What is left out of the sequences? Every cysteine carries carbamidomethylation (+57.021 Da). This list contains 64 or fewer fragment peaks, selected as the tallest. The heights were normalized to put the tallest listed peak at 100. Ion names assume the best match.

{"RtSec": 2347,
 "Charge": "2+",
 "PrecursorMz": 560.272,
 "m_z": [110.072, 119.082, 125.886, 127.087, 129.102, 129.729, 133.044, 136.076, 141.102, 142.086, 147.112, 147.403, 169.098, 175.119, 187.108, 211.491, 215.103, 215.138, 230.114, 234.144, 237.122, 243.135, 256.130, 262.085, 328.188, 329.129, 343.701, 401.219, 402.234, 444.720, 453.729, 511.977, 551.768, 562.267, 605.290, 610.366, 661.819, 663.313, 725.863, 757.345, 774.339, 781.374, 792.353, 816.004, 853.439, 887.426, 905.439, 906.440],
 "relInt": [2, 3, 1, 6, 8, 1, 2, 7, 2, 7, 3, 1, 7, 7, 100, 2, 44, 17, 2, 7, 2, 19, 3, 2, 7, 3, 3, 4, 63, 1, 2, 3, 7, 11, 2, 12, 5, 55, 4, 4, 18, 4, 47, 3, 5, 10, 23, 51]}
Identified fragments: {"187.108": "a2", "402.234": "y4", "663.313": "y6", "792.353": "y7", "215.103": "b2", "905.439": "y8", "243.135": "int. LE", "774.339": "y7-H2O", "215.138": "int. LE-CO", "562.267": "y5", "887.426": "y8-H2O", "129.102": "y1-H2O", "169.098": "int. PA", "328.188": "b3", "234.144": "y2", "329.129": "int. CPA", "256.130": "int. PAS", "147.112": "y1", "262.085": "int. TC", "141.102": "int. PA-CO", "133.044": "imm(C(cam))"}
Putative IDs:
1) DVLETCPASK [very high]
PTMs: only the fixed ones; Explained intensity: 75%; Bonds covered: 7 of 9; Protein: Choline/carnitine acyltransferase domain-containing protein (Dmel\CG5265, Q9VEM4); Measured neutral mass: 1118.529 Da; Stretches of unproven order: D1-V2, P7-A8

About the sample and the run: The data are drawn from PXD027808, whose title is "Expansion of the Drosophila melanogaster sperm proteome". Organism of origin: Drosophila melanogaster. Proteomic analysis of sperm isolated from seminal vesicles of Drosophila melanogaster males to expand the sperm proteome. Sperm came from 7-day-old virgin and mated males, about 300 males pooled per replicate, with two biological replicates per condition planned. Protein digestion was performed with trypsin. Which instrument? Q Exactive.